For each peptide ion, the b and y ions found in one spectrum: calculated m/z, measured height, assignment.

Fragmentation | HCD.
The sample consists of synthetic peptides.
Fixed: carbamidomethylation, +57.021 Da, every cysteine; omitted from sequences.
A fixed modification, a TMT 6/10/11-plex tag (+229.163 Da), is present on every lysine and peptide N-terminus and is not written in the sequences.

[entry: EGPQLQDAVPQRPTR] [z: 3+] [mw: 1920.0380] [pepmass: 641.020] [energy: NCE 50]
m/z       rel. int. label
-----------------------------
175.12    31        y1
265.16    1         y4^2
276.17    2         y2
329.19    4         y5^2
359.21    37        b1
373.22    22        y3
377.72    11        y6^2
416.23    100       b2
427.25    2         y7^2
462.77    5         y8^2
513.29    11        b3
529.32    2         y4
641.35    75        b4
754.43    18        y6
924.54    2         y8
997.52    12        b7
1068.55   1         b8

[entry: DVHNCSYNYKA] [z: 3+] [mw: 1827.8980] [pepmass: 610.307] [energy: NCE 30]
m/z       rel. int. label
-----------------------------
291.17    44        b3^2
345.20    30        b1
348.19    100       b4^2
362.71    1         y4^2
428.20    97        b5^2
444.27    29        b2
447.31    65        y2
471.72    71        b6^2
553.25    16        b7^2
567.78    2         y7^2
581.32    52        b3
624.80    3         y8^2
691.80    10        b9^2
693.33    3         y9^2
695.37    11        b4
724.42    59        y4
742.86    5         y10^2
855.40    3         b5
887.48    25        y5
942.43    3         b6
974.51    20        y6
1105.49   1         b7
1134.55   8         y7
1248.59   2         y8

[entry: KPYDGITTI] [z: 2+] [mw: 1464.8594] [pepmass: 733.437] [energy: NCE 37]
m/z       rel. int. label
-----------------------------
132.10    3         y1
233.15    15        y2
334.20    2         y3
481.79    100       b4^2
510.30    56        b5^2
566.84    38        b6^2
587.43    37        b1
617.37    35        b7^2
667.89    11        b8^2
847.54    1         b3
879.45    4         y8
962.57    8         b4
1019.59   11        b5
1132.68   7         b6
1233.72   2         b7

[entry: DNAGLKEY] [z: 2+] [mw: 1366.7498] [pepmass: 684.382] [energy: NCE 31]
m/z       rel. int. label
-----------------------------
182.08    3         y1
345.20    60        b1
459.24    34        b2
529.32    48        b6^2
530.28    29        b3
587.30    33        b4
593.85    100       b7^2
668.38    42        y3
700.38    38        b5
781.47    10        y4
838.49    44        y5
909.52    31        y6
1023.57   53        y7

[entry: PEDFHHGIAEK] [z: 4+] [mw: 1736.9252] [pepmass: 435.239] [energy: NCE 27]
m/z       rel. int. label
-----------------------------
253.16    1         y2^2
288.68    6         y3^2
331.50    3         b6^3
350.50    5         b7^3
376.28    80        y1
388.20    4         b8^3
389.89    3         y8^3
411.88    7         b9^3
428.21    2         b5^2
442.26    2         y6^2
454.89    4         b10^3
456.27    4         b2
496.74    14        b6^2
505.32    41        y2
510.79    2         y7^2
525.25    100       b7^2
571.29    19        b3
576.36    25        y3
581.80    40        b8^2
617.31    22        b9^2
718.36    2         b4
855.42    6         b5

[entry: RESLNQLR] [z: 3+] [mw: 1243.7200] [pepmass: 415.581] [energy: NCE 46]
m/z       rel. int. label
-----------------------------
175.12    100       y1
193.64    20        b1^2
258.16    14        b2^2
265.66    2         y4^2
288.20    18        y2
301.68    22        b3^2
358.22    7         b4^2
386.27    4         b1
415.24    31        b5^2
416.26    16        y3
479.27    3         b6^2
515.31    4         b2
530.30    35        y4
602.35    8         b3
643.39    9         y5
715.43    7         b4
730.42    11        y6
829.47    12        b5
859.46    9         y7

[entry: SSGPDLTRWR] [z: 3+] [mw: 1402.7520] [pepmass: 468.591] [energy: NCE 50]
m/z       rel. int. label
-----------------------------
175.12    84        y1
259.15    3         y3^2
309.68    4         y4^2
317.20    40        b1
361.20    34        y2
366.22    15        y5^2
404.23    55        b2
461.26    100       b3
472.26    1         y7^2
500.77    2         y8^2
517.30    1         y3
558.31    13        b4
618.35    2         y4
673.34    32        b5
731.43    1         y5
786.42    8         b6
887.47    1         b7

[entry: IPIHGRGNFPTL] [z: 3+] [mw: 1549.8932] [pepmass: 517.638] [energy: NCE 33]
m/z       rel. int. label
-----------------------------
132.10    8         y1
233.15    2         y2
330.20    8         y3
343.25    18        b1
345.73    2         b4^2
452.29    1         b6^2
499.76    2         y9^2
537.82    24        b8^2
553.39    10        b3
611.36    100       b9^2
659.88    2         b10^2
710.41    15        b11^2
861.46    4         y8
998.52    1         y9

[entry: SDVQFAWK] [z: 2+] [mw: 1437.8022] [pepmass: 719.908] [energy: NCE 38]
m/z       rel. int. label
-----------------------------
317.20    15        b1
376.28    53        y1
432.23    100       b2
531.30    31        b3
562.36    47        y2
633.39    34        y3
659.36    58        b4
780.46    28        y4
806.42    38        b5
877.46    38        b6
908.52    14        y5
1007.59   15        y6
1063.54   7         b7
1122.61   5         y7

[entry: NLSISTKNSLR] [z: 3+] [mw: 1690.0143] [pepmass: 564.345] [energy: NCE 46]
m/z       rel. int. label
-----------------------------
175.12    100       y1
288.20    7         y2
344.21    74        b1
375.24    10        y3
423.77    3         y5^2
457.30    40        b2
489.28    7         y4
517.81    3         y7^2
544.33    67        b3
574.35    4         y8^2
601.88    7         b7^2
617.87    4         y9^2
657.41    12        b4
658.90    10        b8^2
674.41    5         y10^2
744.45    13        b5
845.49    6         b6
947.58    4         y6
1034.62   9         y7
1147.70   4         y8
1234.73   8         y9